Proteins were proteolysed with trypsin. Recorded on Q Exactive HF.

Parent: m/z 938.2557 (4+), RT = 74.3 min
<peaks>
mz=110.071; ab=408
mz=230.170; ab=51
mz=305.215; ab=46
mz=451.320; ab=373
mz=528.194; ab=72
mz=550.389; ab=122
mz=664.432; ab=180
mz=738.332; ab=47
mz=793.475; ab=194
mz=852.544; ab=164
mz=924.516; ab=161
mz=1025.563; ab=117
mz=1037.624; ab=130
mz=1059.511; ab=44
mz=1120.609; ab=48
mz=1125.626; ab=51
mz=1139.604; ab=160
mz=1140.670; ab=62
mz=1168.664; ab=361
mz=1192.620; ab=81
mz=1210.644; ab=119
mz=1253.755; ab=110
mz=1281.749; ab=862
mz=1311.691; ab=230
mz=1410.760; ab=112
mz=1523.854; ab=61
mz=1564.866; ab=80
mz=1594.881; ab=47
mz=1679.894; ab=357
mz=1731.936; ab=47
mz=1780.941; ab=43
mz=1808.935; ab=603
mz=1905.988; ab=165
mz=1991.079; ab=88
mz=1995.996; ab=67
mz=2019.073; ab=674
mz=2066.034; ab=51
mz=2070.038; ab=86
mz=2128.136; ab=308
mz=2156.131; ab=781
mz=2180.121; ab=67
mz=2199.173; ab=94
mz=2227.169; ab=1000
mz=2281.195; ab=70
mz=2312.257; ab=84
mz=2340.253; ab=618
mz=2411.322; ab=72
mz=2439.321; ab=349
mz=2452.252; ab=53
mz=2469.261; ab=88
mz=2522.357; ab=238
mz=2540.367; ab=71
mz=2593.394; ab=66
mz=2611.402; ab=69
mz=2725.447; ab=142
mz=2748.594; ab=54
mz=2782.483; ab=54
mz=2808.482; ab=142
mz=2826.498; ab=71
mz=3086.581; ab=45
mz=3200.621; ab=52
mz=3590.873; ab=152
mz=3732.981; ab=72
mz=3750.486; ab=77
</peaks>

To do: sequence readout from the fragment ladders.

A precursor at m/z 938.2557 with charge 4+ means a neutral mass of 3748.994 Da.

y-ion series, C-terminus onward, starting at 19.018 (water plus a proton):
y1 451.320: +432.302 = K(+304.21)
y2 550.389: +99.069 = V
y3 664.432: +114.043 = N
y4 793.475: +129.043 = E
y5 924.516: +131.041 = M
y6 1025.563: +101.047 = T
y7 1139.604: +114.041 = N
y8 1210.644: +71.040 = A
y9 1311.691: +101.047 = T
y10 1410.760: +99.069 = V
y11 1523.854: +113.094 = L/I
y12 1594.881: +71.027 = A
y13 1731.936: +137.055 = H
y? 2469.261: +737.325 = an open gap
How far from the last y ion to MH+? 1280.74 = an open gap

The b series goes from the N-terminus, and its starting value is a proton (1.007):
b2 852.544: +851.537 = a gap (could be D + K(+304.21), after taking off the terminal +304.21, in either order)
b4 1037.624: +185.080 = a gap (could be A + N, or G + Q, in either order)
b5 1168.664: +131.040 = M
b6 1281.749: +113.085 = L/I
b? 1564.866: +283.117 = a gap (could be P + W, in either order)
b? 1679.894: +115.028 = D
b? 1808.935: +129.041 = E
b? 1905.988: +97.053 = P
b? 2019.073: +113.085 = L/I
b? 2156.131: +137.058 = H
b? 2227.169: +71.038 = A
b? 2340.253: +113.084 = L/I
b? 2439.321: +99.068 = V
b? 2540.367: +101.046 = T
b? 2611.402: +71.035 = A
b? 2725.447: +114.045 = N
b? 2826.498: +101.051 = T
b? 3086.581: +260.083 = a gap (could be E + M, in either order)
b? 3200.621: +114.040 = N
Last b ion to whole peptide (MH+, less water): 531.37 = a gap (could be K(+304.21) + V, in either order)

Reading, N- to C-terminus: (851.537 Da)(185.080 Da)ML(283.117 Da)DEPLHALVTANTMENVK(tmtpro) (unresolved stretches are given as masses). Mass does not tell L from I, so L stands for either.

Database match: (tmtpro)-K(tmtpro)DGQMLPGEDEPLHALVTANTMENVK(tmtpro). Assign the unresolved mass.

(tmtpro)-K(tmtpro)D accounts for the 851.537 gap (calc. 851.536).
GQ accounts for the 185.080 gap (calc. 185.080).
PGE accounts for the 283.117 gap (calc. 283.117).
Calculated mass 3748.995 Da; observed 3748.994 Da.

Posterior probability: 0.99
Marked peaks:
451.320	y1
550.389	y2
664.432	y3
793.475	y4
924.516	y5
1025.563	y6
1139.604	y7
1210.644	y8
1311.691	y9
1410.760	y10
1523.854	y11
1594.881	y12
1731.936	y13
2469.261	y20
852.544	b2
1037.624	b4
1168.664	b5
1281.749	b6
1564.866	b9
1679.894	b10
1808.935	b11
1905.988	b12
2019.073	b13
2156.131	b14
2227.169	b15
2340.253	b16
2439.321	b17
2540.367	b18
2611.402	b19
2725.447	b20
2826.498	b21
3086.581	b23
3200.621	b24
2452.252	y20-NH3
2522.357	b18-H2O
2593.394	b19-H2O
2808.482	b21-H2O
1140.670	a5
1253.755	a6
1780.941	a11
1991.079	a13
2128.136	a14
2199.173	a15
2312.257	a16
2411.322	a17
528.194	int(PGEDE)
110.071	Imm-H
305.215	cleaved tag